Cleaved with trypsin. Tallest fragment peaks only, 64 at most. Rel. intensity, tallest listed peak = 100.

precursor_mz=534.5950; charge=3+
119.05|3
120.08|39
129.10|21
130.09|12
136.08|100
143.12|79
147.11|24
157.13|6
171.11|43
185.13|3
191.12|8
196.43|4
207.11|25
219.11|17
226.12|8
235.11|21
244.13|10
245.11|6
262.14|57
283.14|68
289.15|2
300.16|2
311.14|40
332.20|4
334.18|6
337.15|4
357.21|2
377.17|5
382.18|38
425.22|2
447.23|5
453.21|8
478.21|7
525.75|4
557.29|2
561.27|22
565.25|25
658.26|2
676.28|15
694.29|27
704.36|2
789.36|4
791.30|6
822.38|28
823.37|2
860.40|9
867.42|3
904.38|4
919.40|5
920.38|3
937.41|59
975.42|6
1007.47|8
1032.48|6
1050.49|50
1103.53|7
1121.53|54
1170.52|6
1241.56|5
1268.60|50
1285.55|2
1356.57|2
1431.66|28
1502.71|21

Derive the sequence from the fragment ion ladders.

At charge 3+, a precursor m/z of 534.5950 gives a neutral mass of 1600.763 Da.

y ions, from the C-terminus, starting at water plus a proton (19.018):
y1 147.11: +128.09 = K
y2 262.14: +115.03 = D
y3 377.17: +115.03 = D
y4 478.21: +101.04 = T
y5 565.25: +87.04 = S
y6 694.29: +129.04 = E
y7 822.38: +128.09 = K
y8 937.41: +115.03 = D
y9 1050.49: +113.08 = L/I
y10 1121.53: +71.04 = A
y11 1268.60: +147.07 = F
y12 1431.66: +163.06 = Y
y13 1502.71: +71.05 = A
From the last y ion to the intact peptide (MH+): 99.06 = V

In the b series, reading runs from the N-terminus and begins at a proton (1.007):
b2 171.11: +170.10 = a gap that could be A + V, or G + L/I
b3 334.18: +163.07 = Y

Peptide matched to the spectrum: VAYFALDKESTDDK, computed mass 1600.762 Da. The steps do not tell L from I, so the letters chosen there are not shown by the ladders.

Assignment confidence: high
Peak assignments: 120.08 (imm(F)); 129.10 (y1-H2O); 130.09 (y1-NH3); 136.08 (imm(Y)); 143.12 (a2); 147.11 (y1); 157.13 (AL-CO internal); 171.11 (b2); 185.13 (AL internal); 191.12 (FA-CO internal); 207.11 (AY-CO internal); 219.11 (FA internal); 235.11 (AY internal); 244.13 (y2-H2O); 245.11 (y2-NH3); 262.14 (y2); 283.14 (YF-CO internal); 300.16 (ALD internal); 311.14 (YF internal); 332.20 (FAL internal); 334.18 (b3); 357.21 (LDK internal); 377.17 (y3); 382.18 (AYF internal); 447.23 (FALD internal); 453.21 (AYFA internal); 478.21 (y4); 525.75 (y9^2); 561.27 (y10^2); 565.25 (y5); 676.28 (y6-H2O); 694.29 (y6); 822.38 (y7); 919.40 (y8-H2O); 920.38 (y8-NH3); 937.41 (y8); 1032.48 (y9-H2O); 1050.49 (y9); 1103.53 (y10-H2O); 1121.53 (y10); 1268.60 (y11); 1431.66 (y12); 1502.71 (y13)